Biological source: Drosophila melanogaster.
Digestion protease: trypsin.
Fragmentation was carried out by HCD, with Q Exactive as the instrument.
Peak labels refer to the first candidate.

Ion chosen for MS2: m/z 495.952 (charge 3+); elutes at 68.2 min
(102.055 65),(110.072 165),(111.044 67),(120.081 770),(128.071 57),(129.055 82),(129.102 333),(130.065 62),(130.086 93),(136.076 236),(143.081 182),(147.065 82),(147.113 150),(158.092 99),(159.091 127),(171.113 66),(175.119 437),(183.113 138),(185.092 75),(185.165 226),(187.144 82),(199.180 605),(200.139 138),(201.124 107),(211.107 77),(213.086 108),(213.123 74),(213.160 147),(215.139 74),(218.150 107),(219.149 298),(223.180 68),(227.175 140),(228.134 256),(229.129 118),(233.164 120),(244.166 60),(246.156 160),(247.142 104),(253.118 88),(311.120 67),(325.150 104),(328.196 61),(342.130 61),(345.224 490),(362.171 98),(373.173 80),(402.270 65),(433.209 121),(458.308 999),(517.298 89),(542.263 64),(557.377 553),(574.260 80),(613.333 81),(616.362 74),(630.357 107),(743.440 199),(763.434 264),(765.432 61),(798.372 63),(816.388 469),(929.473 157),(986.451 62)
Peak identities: y1 +R (175.119); y2 +A (246.156); y3 +V (345.224); y4 +L (458.308); y5 +V (557.377); b2++ +KW (158.092); b7 (816.388); b8 +I (929.473); y2-NH3 (229.129); y3-NH3 (328.196); b7-H2O (798.372); int LGSD (373.173); Imm-E (102.055); Imm-W (159.091)
Candidate: KWELGSDIVLVAR (99%)
Modifications: none; Molecular formula: C68H112N18O19; Calculated mass: 1484.8351 Da; Share of listed intensity explained: 36%; Backbone bonds with an ion: 7 of 12; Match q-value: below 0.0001; Protein: Eukaryotic translation initiation factor 3 subunit D-1 (eIF3d1, Q9VCK0); Protein positions: 369-381; Observed mass: 1484.834 Da; Residues whose order the peaks leave open: K1-W2, E3-D7